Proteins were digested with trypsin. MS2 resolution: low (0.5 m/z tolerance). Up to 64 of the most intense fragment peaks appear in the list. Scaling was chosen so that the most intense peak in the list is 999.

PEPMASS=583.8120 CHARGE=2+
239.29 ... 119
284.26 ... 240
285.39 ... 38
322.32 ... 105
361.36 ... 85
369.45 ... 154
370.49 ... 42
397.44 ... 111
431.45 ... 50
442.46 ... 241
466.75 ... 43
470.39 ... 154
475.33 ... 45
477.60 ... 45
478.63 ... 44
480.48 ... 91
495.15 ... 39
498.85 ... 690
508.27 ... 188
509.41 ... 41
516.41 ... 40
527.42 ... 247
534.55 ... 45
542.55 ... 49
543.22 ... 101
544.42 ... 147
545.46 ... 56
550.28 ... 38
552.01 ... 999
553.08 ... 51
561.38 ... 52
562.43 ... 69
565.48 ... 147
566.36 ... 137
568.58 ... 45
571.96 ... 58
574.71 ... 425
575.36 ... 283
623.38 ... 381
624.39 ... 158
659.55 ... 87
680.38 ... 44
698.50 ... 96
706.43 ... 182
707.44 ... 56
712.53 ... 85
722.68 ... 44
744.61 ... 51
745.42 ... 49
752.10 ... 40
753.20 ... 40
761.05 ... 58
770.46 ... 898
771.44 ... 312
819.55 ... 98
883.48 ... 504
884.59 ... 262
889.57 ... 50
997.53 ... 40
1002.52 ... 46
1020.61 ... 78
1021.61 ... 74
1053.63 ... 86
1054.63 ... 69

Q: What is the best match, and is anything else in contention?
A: LGLLM[Oxidation]DM[Oxidation]TLK (0.99)

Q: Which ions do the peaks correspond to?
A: 284.26 (b3); 361.36 (y3); 397.44 (b4); 442.46 (y7 2+); 498.85 (y8 2+); 508.27 (y4); 509.41 (y4 iso1); 516.41 (a5); 527.42 (y9 2+); 544.42 (b5); 545.46 (b5 iso1); 574.71 (precursor-H2O 2+); 623.38 (y5); 624.39 (y5 iso1); 659.55 (b6); 770.46 (y6); 771.44 (y6 iso1); 883.48 (y7); 884.59 (y7 iso1); 889.57 (b8-H2O); 1002.52 (b9-H2O); 1020.61 (b9); 1053.63 (y9); 1054.63 (y9 iso1)

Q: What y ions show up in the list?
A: y3, y4, y5, y6, y7, y8 and y9.

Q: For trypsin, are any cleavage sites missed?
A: No, none.

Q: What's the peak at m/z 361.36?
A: m/z 361.36 is due to y3, that is, the last 3 residues (TLK), charge 1+.

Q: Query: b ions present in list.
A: b3, b4, b5, b6 and b9.